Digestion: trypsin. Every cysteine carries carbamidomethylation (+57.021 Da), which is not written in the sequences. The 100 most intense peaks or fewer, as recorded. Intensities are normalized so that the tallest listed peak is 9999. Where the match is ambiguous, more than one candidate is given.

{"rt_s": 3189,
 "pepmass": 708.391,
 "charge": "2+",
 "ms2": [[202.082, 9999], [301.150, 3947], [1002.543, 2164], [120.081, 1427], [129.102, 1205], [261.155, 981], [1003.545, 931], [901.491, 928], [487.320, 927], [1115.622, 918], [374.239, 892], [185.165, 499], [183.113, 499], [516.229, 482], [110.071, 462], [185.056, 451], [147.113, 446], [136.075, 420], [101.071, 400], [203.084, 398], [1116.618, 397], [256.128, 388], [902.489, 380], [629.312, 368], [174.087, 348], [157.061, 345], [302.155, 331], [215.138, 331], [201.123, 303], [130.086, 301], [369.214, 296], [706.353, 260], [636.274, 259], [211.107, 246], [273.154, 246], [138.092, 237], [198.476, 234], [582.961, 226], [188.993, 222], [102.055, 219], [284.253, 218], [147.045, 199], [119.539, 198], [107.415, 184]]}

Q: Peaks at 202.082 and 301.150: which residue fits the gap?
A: Delta = 99.068; match: valine (V) (residue mass 99.068).

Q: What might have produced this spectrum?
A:
  SNVITGDEIILNK: 99%

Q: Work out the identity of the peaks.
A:
mz,ion
202.082,b2
301.150,b3
1002.543,y9
129.102,y1-H2O
261.155,y2
1003.545,y9 M+1
901.491,y8
487.320,y4
1115.622,y10
374.239,y3
185.056,b2-NH3
147.113,y1
203.084,b2 M+1
1116.618,y10 M+1
902.489,y8 M+1
174.087,a2
302.155,b3 M+1
215.138,internal-IT
130.086,y1-NH3
273.154,a3
102.055,imm E

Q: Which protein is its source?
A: Lipopolysaccharide transport periplasmic protein LptA (lptA, A0ABD6HIC8, Helicobacter pylori), residues 131 to 143 (not unique: other genes encoding it, 11).